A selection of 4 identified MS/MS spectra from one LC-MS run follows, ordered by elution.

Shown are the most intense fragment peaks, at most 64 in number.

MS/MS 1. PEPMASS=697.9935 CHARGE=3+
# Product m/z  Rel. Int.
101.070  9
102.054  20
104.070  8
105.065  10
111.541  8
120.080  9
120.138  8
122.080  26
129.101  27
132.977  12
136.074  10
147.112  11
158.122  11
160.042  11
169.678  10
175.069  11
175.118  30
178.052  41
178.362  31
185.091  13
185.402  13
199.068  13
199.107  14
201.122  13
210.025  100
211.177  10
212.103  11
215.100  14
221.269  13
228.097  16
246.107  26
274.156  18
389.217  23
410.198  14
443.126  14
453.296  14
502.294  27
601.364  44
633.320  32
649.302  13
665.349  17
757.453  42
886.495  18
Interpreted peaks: y1+ +K at 147.112; y4+ +NAG at 389.217; y5+ +I at 502.294; y6+ +V at 601.364; y8+ +GV at 757.453; y9+ +E at 886.495; b2+ +SS at 175.069; b3+ +A at 246.107; y1-H2O+ at 129.101; b3-H2O+ at 228.097; E immonium at 102.054
Sequence: SSAINEEDGSSEEGVVINAGK
Certainty: very likely, 90%
Modifications: none | Calculated monoisotopic mass: 2090.9604 Da | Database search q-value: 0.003 | Taxon: Homo sapiens | Measured neutral mass: 2090.959 Da

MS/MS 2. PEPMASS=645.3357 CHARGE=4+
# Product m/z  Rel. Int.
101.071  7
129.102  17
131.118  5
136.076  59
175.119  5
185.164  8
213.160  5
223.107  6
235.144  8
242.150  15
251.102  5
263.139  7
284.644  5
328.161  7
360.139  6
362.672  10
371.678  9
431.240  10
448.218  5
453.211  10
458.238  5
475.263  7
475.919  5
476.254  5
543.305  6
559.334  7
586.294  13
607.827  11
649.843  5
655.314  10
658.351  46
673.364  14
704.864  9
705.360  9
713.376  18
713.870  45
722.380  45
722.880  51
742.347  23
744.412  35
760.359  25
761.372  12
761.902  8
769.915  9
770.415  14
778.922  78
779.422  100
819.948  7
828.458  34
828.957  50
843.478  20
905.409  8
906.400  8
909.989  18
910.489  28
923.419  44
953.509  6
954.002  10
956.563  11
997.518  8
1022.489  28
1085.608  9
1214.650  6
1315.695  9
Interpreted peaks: y1+ +R at 175.119; y3+ +QQ at 431.240; y4+ +K at 559.334; y6+ +AN at 744.412; y7+ +V at 843.478; y8+ +L at 956.563; y9+ +E at 1085.608; y9++ at 543.305; y10+ +E at 1214.650; y10++ at 607.827; y11+ +T at 1315.695; y11++ at 658.351; y12++ +Q at 722.380; y13++ +L at 778.922; y14++ +V at 828.458; y15++ +Y at 909.989; y16++ +S at 953.509; b5+ at 458.238; b6+ +Q at 586.294; b8+ +SS at 760.359; b9+ +Y at 923.419; b10+ +V at 1022.489; y11-NH3++ at 649.843; y12-H2O++ at 713.376; y12-NH3++ at 713.870; y13-H2O++ at 769.915; y13-NH3++ at 770.415; y14-NH3++ at 819.948; b6-H2O++ at 284.644; b7-H2O+ at 655.314; b7-H2O++ at 328.161; b8-H2O+ at 742.347; b8-H2O++ at 371.678; b9-H2O+ at 905.409; b9-NH3+ at 906.400; b9-H2O++ at 453.211; int VL-CO at 185.164; int VL at 213.160; int SY-CO at 223.107; int YV-CO at 235.144; int LQ at 242.150; int SY at 251.102; int YV at 263.139; int TEE at 360.139; Q immonium at 101.071; Y immonium at 136.076; y12++ iso1 at 722.880; y13++ iso1 at 779.422; y14++ iso1 at 828.957; y15++ iso1 at 910.489
Sequence: KQGGSQSSYVLQTEELVANKQQR
Certainty: near certain, 99%
Modifications: none | Calculated monoisotopic mass: 2577.3147 Da | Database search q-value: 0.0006 | Taxon: Homo sapiens | Measured neutral mass: 2577.314 Da

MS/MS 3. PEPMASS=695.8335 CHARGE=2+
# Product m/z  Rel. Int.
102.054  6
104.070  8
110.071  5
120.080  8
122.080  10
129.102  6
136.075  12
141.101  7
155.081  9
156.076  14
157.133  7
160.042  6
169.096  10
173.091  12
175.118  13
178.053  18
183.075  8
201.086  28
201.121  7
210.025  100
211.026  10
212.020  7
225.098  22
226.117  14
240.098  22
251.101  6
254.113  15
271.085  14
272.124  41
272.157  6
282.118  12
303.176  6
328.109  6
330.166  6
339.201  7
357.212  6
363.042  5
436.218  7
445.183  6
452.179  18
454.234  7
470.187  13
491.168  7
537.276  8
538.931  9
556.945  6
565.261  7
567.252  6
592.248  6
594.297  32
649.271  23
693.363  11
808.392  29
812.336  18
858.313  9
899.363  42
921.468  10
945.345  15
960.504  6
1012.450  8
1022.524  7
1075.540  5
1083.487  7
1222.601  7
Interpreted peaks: y1+ +R at 175.118; y2+ +Q at 303.176; y4+ +SF at 537.276; y5+ +G at 594.297; y6+ +V at 693.363; y7+ +D at 808.392; y8+ +L at 921.468; y9+ +T at 1022.524; b2+ +[Gln->pyro-Glu]-QQ at 240.098; b4+ +ET at 470.187; b4-H2O+ at 452.179; b5-H2O+ at 565.261; int DVG at 272.124; int TLD at 330.166; E immonium at 102.054; F immonium at 120.080
Sequence: [Gln->pyro-Glu]-QQETLDVGSFQR
Certainty: near certain, 99%
Modifications: cyclisation to pyroglutamate on the N-terminus | Calculated monoisotopic mass: 1389.6525 Da | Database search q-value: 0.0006 | Taxon: Homo sapiens | Measured neutral mass: 1389.652 Da

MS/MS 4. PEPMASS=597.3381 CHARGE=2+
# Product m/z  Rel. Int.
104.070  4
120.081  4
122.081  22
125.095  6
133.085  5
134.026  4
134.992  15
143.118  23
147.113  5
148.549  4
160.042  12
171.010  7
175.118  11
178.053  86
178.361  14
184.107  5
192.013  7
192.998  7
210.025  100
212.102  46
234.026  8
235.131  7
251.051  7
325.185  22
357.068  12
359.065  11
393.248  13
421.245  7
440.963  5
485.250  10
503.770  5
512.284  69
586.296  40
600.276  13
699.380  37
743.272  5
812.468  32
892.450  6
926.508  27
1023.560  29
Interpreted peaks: y1+ +R at 175.118; y3+ +FY at 485.250; y4+ +T at 586.296; y5+ +L at 699.380; y6+ +L at 812.468; y7+ +N at 926.508; y8+ +P at 1023.560; y8++ at 512.284; y8-NH3++ at 503.770; a2+ at 143.118; int LPN at 325.185; F immonium at 120.081
Sequence: GLPNLLTFYR
Certainty: near certain, 99%
Modifications: none | Calculated monoisotopic mass: 1192.6604 Da | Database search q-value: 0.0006 | Taxon: Homo sapiens | Measured neutral mass: 1192.662 Da

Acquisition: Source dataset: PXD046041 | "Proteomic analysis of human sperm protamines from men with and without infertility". Species sampled: Homo sapiens. Recorded for this sample: material: sperm; extract: acid-extracted protamines, gel bands of protamine 1 and 2. Digest: trypsin. Instrument of acquisition: Orbitrap Fusion Lumos.